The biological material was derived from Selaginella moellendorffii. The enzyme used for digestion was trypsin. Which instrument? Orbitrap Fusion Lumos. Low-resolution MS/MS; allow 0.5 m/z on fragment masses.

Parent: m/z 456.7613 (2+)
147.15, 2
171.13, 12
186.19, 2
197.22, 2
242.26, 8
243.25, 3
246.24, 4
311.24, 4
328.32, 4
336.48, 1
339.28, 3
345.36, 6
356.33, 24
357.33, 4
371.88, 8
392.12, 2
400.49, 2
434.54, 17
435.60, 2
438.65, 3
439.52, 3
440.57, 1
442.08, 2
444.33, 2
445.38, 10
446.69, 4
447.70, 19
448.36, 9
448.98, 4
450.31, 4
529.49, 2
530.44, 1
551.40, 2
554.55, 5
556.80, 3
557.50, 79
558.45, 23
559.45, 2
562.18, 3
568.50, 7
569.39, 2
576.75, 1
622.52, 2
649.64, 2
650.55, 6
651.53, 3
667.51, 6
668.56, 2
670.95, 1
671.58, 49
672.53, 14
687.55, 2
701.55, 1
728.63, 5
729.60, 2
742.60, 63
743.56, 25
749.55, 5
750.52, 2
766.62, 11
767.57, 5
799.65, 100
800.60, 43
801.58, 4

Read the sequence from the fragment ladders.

The precursor at m/z 456.7613 with charge 2+ has a neutral mass of 911.508 Da.

y series from the C-terminal end, starting value H2O + H+ (19.018):
y1 147.15: +128.13 = K/Q
y2 246.24: +99.09 = V
y3 345.36: +99.12 = V
y5 557.50: +212.14 = a gap, perhaps D + P, or L/I + V
y6 671.58: +114.08 = N
y7 742.60: +71.02 = A
y8 799.65: +57.05 = G
Interval from the last y ion to the full peptide (MH+): 112.87 = L/I

The b series is read from the N-terminus and starts from a proton (1.007):
b2 171.13: +170.12 = a gap, perhaps A + V, or G + L/I
b3 242.26: +71.13 = A
b4 356.33: +114.07 = N
b6 568.50: +212.17 = a gap, perhaps D + P, or L/I + V
b7 667.51: +99.01 = V
b8 766.62: +99.11 = V
The last b ion falls 127.88 short of MH+ minus water, which corresponds to K/Q

That gives LGAN<212.17>VV(K/Q); these steps do not settle the rest. I and L are not distinguished.

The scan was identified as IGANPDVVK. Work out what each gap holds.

Gap 212.17 -> PD (212.080)
Its calculated mass is 911.508 Da, and the precursor gives 911.508.

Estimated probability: 99%
Ions assigned: 147.15 y1; 246.24 y2; 345.36 y3; 557.50 y5; 671.58 y6; 742.60 y7; 371.88 y7(2+); 799.65 y8; 400.49 y8(2+); 171.13 b2; 242.26 b3; 356.33 b4; 568.50 b6; 667.51 b7; 766.62 b8; 339.28 b4-NH3; 650.55 b7-NH3; 749.55 b8-NH3; 447.70 p-H2O(2+); 357.33 b4 iso1; 558.45 y5 iso1; 569.39 b6 iso1; 651.53 b7-NH3 iso1; 668.56 b7 iso1; 672.53 y6 iso1; 743.56 y7 iso1; 750.52 b8-NH3 iso1; 767.57 b8 iso1; 800.60 y8 iso1